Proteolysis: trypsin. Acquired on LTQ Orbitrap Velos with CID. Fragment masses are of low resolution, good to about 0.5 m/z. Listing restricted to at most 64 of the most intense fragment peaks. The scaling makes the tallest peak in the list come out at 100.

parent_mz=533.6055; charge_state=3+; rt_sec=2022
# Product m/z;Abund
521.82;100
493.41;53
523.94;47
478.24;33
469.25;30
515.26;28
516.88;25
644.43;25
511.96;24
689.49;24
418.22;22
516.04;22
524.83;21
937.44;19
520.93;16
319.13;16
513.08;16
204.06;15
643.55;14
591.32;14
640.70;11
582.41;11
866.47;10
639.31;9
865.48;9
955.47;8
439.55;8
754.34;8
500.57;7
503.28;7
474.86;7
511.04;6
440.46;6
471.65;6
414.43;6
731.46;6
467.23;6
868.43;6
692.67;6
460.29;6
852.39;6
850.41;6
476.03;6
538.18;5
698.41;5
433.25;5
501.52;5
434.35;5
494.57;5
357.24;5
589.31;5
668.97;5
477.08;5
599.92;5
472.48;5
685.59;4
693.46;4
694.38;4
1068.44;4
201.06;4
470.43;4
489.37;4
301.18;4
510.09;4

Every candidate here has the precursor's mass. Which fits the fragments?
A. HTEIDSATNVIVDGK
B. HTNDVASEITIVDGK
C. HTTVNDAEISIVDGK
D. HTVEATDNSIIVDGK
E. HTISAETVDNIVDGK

D, namely HTVEATDNSIIVDGK. b and y ions matched to peaks: 9 for A, 9 for B, 12 for C, 17 for D and 11 for E.

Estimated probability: 99%
Fragment assignments:
204.06 → y2
301.18 → y3-H2O
319.13 → y3
418.22 → y4
467.23 → b4
469.25 → b9-H2O^2+
478.24 → b9^2+
538.18 → b5
582.41 → b11-H2O^2+
591.32 → b11^2+
639.31 → b6
640.70 → b12^2+
644.43 → y6
689.49 → b13-H2O^2+
698.41 → b13^2+
754.34 → b7
868.43 → b8
937.44 → b9-H2O
955.47 → b9
1068.44 → b10